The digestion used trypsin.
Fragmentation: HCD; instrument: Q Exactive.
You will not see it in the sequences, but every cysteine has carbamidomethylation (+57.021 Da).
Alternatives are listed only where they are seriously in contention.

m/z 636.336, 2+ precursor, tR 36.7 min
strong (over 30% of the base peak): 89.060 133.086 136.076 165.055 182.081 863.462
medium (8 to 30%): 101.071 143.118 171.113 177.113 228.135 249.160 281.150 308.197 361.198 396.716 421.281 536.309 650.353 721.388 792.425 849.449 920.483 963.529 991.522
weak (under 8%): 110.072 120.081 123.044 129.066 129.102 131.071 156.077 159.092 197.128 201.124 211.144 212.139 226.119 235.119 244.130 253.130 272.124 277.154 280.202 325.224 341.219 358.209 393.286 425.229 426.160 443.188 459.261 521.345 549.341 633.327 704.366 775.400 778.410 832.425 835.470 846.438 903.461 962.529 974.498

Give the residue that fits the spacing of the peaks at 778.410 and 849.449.
That is a gap of 71.039, so it matches alanine (A) (residue mass 71.037).

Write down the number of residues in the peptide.
It contains 13 residues.

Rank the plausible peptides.
1. GAPPLLDNAAAVY 99%

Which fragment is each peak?
182.081,y1
136.076,imm. Y
281.150,y2
536.309,int. PPLLD
421.281,int. PPLL
308.197,int. PPL
991.522,b11
920.483,b10
650.353,int. PPLLDN
963.529,a11
849.449,b9
101.071,a2
549.341,b6
226.119,b3
521.345,a6
129.066,b2
903.461,b10-NH3
974.498,b11-NH3
832.425,b9-NH3
778.410,b8